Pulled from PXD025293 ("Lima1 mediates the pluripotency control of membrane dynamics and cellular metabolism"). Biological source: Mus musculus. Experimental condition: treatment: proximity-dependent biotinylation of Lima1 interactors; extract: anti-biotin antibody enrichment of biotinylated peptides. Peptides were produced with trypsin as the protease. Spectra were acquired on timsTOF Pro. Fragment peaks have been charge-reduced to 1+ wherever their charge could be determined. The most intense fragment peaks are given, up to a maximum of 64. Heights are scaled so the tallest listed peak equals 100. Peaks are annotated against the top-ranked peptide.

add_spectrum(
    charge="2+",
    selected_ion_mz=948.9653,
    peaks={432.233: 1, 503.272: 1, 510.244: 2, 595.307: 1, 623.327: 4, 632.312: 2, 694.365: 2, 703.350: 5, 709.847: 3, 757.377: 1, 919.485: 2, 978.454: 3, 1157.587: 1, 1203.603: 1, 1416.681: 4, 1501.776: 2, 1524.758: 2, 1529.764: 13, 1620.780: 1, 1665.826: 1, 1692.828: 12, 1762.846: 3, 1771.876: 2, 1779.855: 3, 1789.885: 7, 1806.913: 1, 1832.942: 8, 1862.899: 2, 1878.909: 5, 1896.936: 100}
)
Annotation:
- parent, 1896.936
- b13, 1529.764
- b14, 1692.828
- b12, 1416.681
- b5, 623.327
- b8, 978.454
- b15-17, 1762.846
- b15, 1779.855
- y8, 919.485
- y13, 1524.758
- b4, 510.244
- a13, 1501.776
- b6, 694.365
- y5, 595.307
Candidates:
  WSVHIAM(ox)HPQVNIYSV, probability 90%
Chemical formula: C87H129N23O23S | Calculated monoisotopic mass: 1895.9352 Da | Error: -10.1 ppm | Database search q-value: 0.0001 | Source protein: Fascin (Fscn1, Q61553) | Location: 132-147 | Residues the ladder does not order: W1-V3, M7-H8, P9-V11